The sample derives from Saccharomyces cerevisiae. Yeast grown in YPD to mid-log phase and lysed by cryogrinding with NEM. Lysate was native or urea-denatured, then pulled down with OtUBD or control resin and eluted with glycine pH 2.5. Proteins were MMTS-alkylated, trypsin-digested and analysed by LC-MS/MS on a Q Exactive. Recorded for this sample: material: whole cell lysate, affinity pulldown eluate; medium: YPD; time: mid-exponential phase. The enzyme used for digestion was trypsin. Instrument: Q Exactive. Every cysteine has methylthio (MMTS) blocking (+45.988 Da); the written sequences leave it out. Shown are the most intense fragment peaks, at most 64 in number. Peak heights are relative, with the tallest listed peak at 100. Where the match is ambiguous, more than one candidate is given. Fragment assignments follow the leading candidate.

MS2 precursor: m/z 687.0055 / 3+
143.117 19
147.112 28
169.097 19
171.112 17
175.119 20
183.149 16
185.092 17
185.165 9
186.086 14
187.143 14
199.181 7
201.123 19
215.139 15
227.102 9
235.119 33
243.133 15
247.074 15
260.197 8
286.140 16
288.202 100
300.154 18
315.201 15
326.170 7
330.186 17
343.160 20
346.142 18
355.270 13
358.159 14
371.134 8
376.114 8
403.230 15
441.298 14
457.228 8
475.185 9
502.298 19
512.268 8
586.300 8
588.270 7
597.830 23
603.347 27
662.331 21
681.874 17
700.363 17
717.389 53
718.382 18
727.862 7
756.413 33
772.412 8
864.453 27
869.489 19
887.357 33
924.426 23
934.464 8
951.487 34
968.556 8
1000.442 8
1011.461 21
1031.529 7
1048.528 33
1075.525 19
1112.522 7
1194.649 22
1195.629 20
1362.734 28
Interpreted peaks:
175.119: y1 +R
288.202: y2 +L
403.230: y3 +D
502.298: y4 +V
603.347: y5 +T
717.389: y6 +N
864.453: y7 +F
951.487: y8 +S
1048.528: y9 +P
355.270: b3 +KLI
662.331: b6 +SCA
924.426: b8 +FD
1011.461: b9 +S
700.363: y6-NH3
934.464: y8-NH3
Best candidate: KLISCAFDSPSFNTVDLR, 0.99
Modified residues: only the fixed ones
Chemical formula: C90H143N23O28S2
Monoisotopic mass: 2057.9914 Da
Mass error: +1.6 ppm
Cleavages seen: 12 of 17
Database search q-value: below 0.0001
Protein match: Decapping nuclease RAI1 (RAI1, P53063)
Residues: 110-127
Precursor neutral mass: 2057.995 Da
Residues whose order the peaks leave open: K1-I3, S4-A6, F7-D8